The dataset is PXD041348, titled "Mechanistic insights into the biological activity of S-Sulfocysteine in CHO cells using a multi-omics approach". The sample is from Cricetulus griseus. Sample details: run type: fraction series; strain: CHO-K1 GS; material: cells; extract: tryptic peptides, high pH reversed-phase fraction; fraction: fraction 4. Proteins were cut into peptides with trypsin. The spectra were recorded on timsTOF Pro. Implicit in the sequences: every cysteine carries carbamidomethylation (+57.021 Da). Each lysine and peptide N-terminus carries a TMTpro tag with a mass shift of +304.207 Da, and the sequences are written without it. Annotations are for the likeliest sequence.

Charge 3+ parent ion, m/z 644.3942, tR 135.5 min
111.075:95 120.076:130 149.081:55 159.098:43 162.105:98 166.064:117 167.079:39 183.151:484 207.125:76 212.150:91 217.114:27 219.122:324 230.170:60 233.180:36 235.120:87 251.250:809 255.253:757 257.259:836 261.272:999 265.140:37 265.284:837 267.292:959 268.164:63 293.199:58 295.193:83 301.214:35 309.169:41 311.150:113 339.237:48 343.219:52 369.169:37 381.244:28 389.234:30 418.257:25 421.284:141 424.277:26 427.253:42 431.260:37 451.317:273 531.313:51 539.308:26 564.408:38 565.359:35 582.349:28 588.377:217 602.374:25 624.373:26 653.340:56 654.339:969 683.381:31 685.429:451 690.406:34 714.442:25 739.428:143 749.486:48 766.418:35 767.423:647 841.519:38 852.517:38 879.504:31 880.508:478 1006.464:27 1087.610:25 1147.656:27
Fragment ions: y1+ +K at 451.317; y2+ +H at 588.377; y3+ +P at 685.429; y3++ at 343.219; y5+ +GV at 841.519; b2+ +FS at 539.308; b3+ +D at 654.339; b4+ +I at 767.423; b5+ +L at 880.508; b8+ +PLG at 1147.656; a4+ at 739.428; a5+ at 852.517; int PLG at 268.164
Candidate: FSDILPLGVPHK - 50%; FSDLIPIGVPHK - 50%